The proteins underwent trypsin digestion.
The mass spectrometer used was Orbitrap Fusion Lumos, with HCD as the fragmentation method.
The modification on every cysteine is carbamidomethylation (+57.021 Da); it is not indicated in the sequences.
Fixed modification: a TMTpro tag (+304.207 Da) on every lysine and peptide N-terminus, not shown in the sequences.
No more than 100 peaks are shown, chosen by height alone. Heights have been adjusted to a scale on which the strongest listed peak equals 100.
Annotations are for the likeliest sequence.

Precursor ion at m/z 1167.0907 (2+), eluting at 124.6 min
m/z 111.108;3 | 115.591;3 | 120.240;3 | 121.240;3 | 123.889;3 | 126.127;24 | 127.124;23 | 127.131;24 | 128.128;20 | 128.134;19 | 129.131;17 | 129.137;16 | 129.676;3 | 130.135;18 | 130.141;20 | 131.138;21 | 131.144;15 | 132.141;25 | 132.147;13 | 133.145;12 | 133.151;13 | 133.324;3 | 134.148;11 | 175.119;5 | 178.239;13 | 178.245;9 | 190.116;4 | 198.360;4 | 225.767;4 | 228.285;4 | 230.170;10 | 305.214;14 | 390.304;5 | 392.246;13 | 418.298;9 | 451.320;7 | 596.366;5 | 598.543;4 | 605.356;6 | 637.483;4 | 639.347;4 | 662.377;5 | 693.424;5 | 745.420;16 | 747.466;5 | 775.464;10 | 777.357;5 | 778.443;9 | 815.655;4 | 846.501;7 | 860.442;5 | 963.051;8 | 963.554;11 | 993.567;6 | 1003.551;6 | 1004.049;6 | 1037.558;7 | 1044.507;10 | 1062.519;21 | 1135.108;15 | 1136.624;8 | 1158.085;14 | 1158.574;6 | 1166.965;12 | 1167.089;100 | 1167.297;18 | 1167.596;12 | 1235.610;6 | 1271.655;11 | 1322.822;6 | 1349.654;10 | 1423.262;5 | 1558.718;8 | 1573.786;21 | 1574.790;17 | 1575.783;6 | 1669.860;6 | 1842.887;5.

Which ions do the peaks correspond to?
reporter at 126.127 | reporter at 127.124 | reporter at 127.131 | reporter at 128.128 | reporter at 128.134 | reporter at 129.131 | reporter at 129.137 | reporter at 130.135 | reporter at 130.141 | reporter at 131.138 | reporter at 131.144 | reporter at 132.141 | reporter at 132.147 | reporter at 133.145 | reporter at 133.151 | reporter at 134.148 | y1 at 175.119 | cleaved tag at 305.214 | b1 at 392.246 | b3 at 605.356 | b4 at 662.377 | y6 at 745.420 | a5 at 747.466 | b5 at 775.464 | b6 at 846.501 | y7 at 860.442 | b7 at 993.567 | y8-H2O at 1044.507 | y8 at 1062.519 | precursor-H2O 2+ at 1158.085 | precursor 2+ at 1167.089 | precursor 2+ iso1 at 1167.596 | b9 at 1271.655 | y12 at 1558.718

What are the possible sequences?
SVNGLAFYDW[Oxidation]DNTELIR
ID confidence: 90%
Runners-up: n/a

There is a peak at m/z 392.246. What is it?
m/z 392.246 is due to b1, that is, the first residue (S), charge 1+.

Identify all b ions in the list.
b1, b3, b4, b5, b6, b7 and b9.

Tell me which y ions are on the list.
y1, y6, y7, y8 and y12.

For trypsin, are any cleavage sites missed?
No site was missed.